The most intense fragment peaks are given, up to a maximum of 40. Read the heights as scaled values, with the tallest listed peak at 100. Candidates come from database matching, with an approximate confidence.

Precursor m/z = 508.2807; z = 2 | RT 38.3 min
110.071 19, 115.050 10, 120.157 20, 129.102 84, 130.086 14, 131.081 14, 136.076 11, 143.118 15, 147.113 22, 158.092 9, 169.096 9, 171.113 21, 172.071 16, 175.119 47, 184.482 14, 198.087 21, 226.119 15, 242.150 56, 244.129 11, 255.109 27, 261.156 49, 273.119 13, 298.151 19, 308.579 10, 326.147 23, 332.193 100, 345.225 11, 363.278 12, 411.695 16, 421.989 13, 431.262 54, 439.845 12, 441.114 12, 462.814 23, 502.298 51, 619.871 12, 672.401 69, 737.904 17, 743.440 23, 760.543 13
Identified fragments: 147.113 y1 +K, 261.156 y2 +N, 332.193 y3 +A, 431.262 y4 +V, 502.298 y5 +A, 672.401 y7 +GL, 743.440 y8 +A, 115.050 b2 +GG, 172.071 b3 +G, 273.119 b4 +T, 129.102 y1-H2O, 130.086 y1-NH3, 244.129 y2-NH3, 255.109 b4-H2O, 326.147 b5-H2O, 143.118 GL-CO internal, 171.113 GL internal, 242.150 AGL internal
Matches:
1. GGGTAGLAVANK 0.99
Mods: none
Elemental formula: C42H74N14O15
Theoretical neutral mass: 1014.5458 Da
Error: +1.0 ppm
Bonds covered: 9 of 11
Observed mass: 1014.547 Da
Peptide ends: one end was not made by the enzyme
Stretches of unproven order: G6-L7

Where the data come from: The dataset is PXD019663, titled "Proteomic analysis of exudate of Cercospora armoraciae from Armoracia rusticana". The biological source of the sample is Cercospora armoraciae. The sample: material: hyphal exudate droplets; medium: potato dextrose agar; time: 20 days growth. Digestion of the proteins employed trypsin. The data come from Orbitrap Fusion Lumos.